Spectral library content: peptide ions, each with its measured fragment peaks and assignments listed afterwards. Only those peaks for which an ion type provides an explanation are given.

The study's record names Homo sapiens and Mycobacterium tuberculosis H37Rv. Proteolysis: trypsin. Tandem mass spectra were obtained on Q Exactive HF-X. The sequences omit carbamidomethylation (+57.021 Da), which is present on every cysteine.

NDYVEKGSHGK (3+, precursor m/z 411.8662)
1. 102.055 ; intensité 861 <E immonium>
2. 110.072 ; intensité 1276 <H immonium>
3. 129.102 ; intensité 5444 <y1-H2O>
4. 130.086 ; intensité 803 <y1-NH3>
5. 136.076 ; intensité 10000 <Y immonium>
6. 147.113 ; intensité 1290 <y1>
7. 186.124 ; intensité 652 <y2-H2O>
8. 201.124 ; intensité 1595 <int(VE-CO)>
9. 202.082 ; intensité 1720 <a2>
10. 204.134 ; intensité 2397 <y2>
11. 229.118 ; intensité 1321 <int(VE)>
12. 230.077 ; intensité 1886 <b2>
13. 235.144 ; intensité 3193 <int(YV-CO)>
14. 243.127 ; intensité 1130 <y5++>
15. 251.102 ; intensité 2413 <int(DY-CO)>
16. 263.139 ; intensité 708 <int(YV)>
17. 279.097 ; intensité 1527 <int(DY)>
18. 298.660 ; intensité 443 <y6-NH3++>
19. 307.174 ; intensité 1542 <y6++>
20. 341.194 ; intensité 1353 <y3>
21. 362.690 ; intensité 4558 <y7-H2O++>
22. 371.696 ; intensité 1520 <y7++>
23. 393.140 ; intensité 711 <b3>
24. 406.190 ; intensité 459 <p-NH3+++>
25. 421.229 ; intensité 6841 <y8++>
26. 467.237 ; intensité 922 <y5-H2O>
27. 485.246 ; intensité 5576 <y5>
28. 502.763 ; intensité 2915 <y9++>
29. 551.268 ; intensité 792 <y10-H2O++>
30. 560.276 ; intensité 1772 <y10++>
31. 595.332 ; intensité 479 <y6-H2O>
32. 613.342 ; intensité 3142 <y6>
33. 724.377 ; intensité 1371 <y7-H2O>
34. 742.385 ; intensité 3425 <y7>
35. 841.446 ; intensité 1392 <y8>
Estimated probability: 0.99

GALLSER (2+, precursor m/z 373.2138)
1. 101.071 ; intensité 497 <a2>
2. 112.087 ; intensité 350 <R-NH3 immonium>
3. 129.066 ; intensité 642 <b2>
4. 158.093 ; intensité 500 <y1-NH3>
5. 175.119 ; intensité 3996 <y1>
6. 214.155 ; intensité 1576 <a3>
7. 224.139 ; intensité 2293 <b3-H2O>
8. 242.150 ; intensité 405 <b3>
9. 244.129 ; intensité 401 <y4-NH3++>
10. 252.643 ; intensité 547 <y4++>
11. 287.135 ; intensité 269 <y2-NH3>
12. 304.161 ; intensité 845 <y2>
13. 337.224 ; intensité 363 <b4-H2O>
14. 364.208 ; intensité 7729 <p-H2O++>
15. 391.193 ; intensité 10000 <y3>
16. 487.251 ; intensité 293 <y4-NH3>
17. 504.277 ; intensité 9437 <y4>
18. 617.361 ; intensité 1000 <y5>
Estimated probability: 0.98